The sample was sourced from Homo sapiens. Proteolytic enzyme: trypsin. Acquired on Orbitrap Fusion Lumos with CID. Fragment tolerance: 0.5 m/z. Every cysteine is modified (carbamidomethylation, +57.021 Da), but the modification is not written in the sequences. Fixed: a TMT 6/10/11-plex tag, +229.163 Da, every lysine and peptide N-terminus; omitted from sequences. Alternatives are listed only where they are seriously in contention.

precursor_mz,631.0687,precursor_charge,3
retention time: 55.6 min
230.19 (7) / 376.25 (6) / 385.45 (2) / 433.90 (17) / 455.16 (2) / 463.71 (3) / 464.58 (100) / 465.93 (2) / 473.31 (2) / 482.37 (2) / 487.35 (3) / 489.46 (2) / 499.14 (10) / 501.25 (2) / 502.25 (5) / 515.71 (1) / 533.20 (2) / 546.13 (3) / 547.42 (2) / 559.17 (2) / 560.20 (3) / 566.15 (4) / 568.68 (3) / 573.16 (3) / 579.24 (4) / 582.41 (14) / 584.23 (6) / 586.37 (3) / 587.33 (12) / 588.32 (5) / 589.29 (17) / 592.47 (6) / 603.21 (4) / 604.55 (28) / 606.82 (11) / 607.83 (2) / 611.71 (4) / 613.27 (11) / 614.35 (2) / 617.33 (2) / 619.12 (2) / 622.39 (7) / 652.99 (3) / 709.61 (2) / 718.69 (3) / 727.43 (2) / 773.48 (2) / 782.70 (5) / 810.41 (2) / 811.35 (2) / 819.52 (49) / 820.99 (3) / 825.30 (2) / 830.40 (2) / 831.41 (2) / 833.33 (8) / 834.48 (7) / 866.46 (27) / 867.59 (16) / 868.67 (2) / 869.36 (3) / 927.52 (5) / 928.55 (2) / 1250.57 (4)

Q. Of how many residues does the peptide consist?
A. It has 8 residues.

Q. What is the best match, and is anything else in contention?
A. KPLS[+79.9663]PPKK
Estimated probability: 99%
Lower-ranked matches: none found

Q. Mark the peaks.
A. 376.25: y1, 433.90: b4-H3PO4²⁺, 464.58: y4²⁺, 482.37: b5-H3PO4²⁺, 499.14: y5-H3PO4²⁺, 587.33: b1, 588.32: b1 13C, 604.55: y6²⁺, 652.99: y7²⁺, 709.61: b7-H3PO4²⁺, 866.46: b4-H3PO4, 867.59: b4-H3PO4 13C, 927.52: y4, 928.55: y4 13C

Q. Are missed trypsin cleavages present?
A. It contains 1, located after K7.

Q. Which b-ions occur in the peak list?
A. b1.

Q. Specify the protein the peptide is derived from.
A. PR domain zinc finger protein 2 (PRDM2, Q13029), residues 1481 to 1488.

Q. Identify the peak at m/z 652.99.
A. The annotation at m/z 652.99 is y7²⁺, which stands for the last 7 residues (PLSPPKK), charge 2+.